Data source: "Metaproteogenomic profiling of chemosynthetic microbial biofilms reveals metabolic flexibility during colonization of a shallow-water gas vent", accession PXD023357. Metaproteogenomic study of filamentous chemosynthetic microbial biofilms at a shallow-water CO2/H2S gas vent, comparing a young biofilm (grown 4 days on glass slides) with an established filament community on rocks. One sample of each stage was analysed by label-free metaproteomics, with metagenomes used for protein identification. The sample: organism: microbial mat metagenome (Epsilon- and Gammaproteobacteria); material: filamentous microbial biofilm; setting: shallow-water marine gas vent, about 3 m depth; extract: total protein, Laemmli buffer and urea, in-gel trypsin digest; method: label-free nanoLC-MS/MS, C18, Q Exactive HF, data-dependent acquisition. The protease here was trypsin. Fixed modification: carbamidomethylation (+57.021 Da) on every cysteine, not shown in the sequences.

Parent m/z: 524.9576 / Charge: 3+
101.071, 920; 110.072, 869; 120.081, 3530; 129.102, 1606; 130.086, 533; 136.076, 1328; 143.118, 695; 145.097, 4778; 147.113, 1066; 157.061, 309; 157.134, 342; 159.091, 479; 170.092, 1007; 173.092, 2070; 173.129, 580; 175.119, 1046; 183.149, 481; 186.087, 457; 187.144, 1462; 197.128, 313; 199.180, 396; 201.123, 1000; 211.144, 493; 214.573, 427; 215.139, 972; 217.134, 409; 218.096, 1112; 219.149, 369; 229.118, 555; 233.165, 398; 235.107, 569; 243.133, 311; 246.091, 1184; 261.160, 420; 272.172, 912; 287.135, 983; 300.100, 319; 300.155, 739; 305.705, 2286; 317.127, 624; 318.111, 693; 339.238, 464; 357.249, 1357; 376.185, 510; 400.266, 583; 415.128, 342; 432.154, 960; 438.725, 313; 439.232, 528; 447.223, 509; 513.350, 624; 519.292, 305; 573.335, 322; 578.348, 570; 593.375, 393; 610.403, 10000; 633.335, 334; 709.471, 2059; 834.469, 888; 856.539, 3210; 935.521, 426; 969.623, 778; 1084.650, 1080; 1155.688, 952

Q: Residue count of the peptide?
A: 14 amino acid residues.

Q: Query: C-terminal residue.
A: Arginine, written R.

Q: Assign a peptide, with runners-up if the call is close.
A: TANMADIFVPLKPR - confident, 99%

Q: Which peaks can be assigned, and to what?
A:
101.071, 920 [unknown]; 110.072, 869 [unknown]; 120.081, 3530 [imm(F)]; 129.102, 1606 [unknown]; 130.086, 533 [unknown]; 136.076, 1328 [unknown]; 143.118, 695 [unknown]; 145.097, 4778 [a2]; 147.113, 1066 [unknown]; 157.061, 309 [unknown]; 157.134, 342 [unknown]; 159.091, 479 [unknown]; 170.092, 1007 [unknown]; 173.092, 2070 [b2]; 173.129, 580 [unknown]; 175.119, 1046 [y1]; 183.149, 481 [int(PL-28)]; 186.087, 457 [int(AN)]; 187.144, 1462 [unknown]; 197.128, 313 [int(VP)]; 199.180, 396 [unknown]; 201.123, 1000 [int(DI-28)]; 211.144, 493 [int(PL)]; 214.573, 427 [unknown]; 215.139, 972 [unknown]; 217.134, 409 [unknown]; 218.096, 1112 [int(NM-28)]; 219.149, 369 [unknown]; 229.118, 555 [int(DI)]; 233.165, 398 [int(IF-28)]; 235.107, 569 [unknown]; 243.133, 311 [unknown]; 246.091, 1184 [int(NM)]; 261.160, 420 [int(IF)]; 272.172, 912 [y2]; 287.135, 983 [b3]; 300.100, 319 [unknown]; 300.155, 739 [int(ADI)]; 305.705, 2286 [y5^2]; 317.127, 624 [int(ANM)]; 318.111, 693 [int(MAD)]; 339.238, 464 [int(PLK)]; 357.249, 1357 [unknown]; 376.185, 510 [int(DIF)]; 400.266, 583 [y3]; 415.128, 342 [unknown]; 432.154, 960 [int(NMAD)]; 438.725, 313 [unknown]; 439.232, 528 [unknown]; 447.223, 509 [int(ADIF)]; 513.350, 624 [y4]; 519.292, 305 [unknown]; 573.335, 322 [unknown]; 578.348, 570 [y10^2]; 593.375, 393 [y5-17]; 610.403, 10000 [y5]; 633.335, 334 [unknown]; 709.471, 2059 [y6]; 834.469, 888 [unknown]; 856.539, 3210 [y7]; 935.521, 426 [unknown]; 969.623, 778 [y8]; 1084.650, 1080 [y9]; 1155.688, 952 [y10]

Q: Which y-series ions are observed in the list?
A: y1, y2, y3, y4, y5, y6, y7, y8, y9 and y10.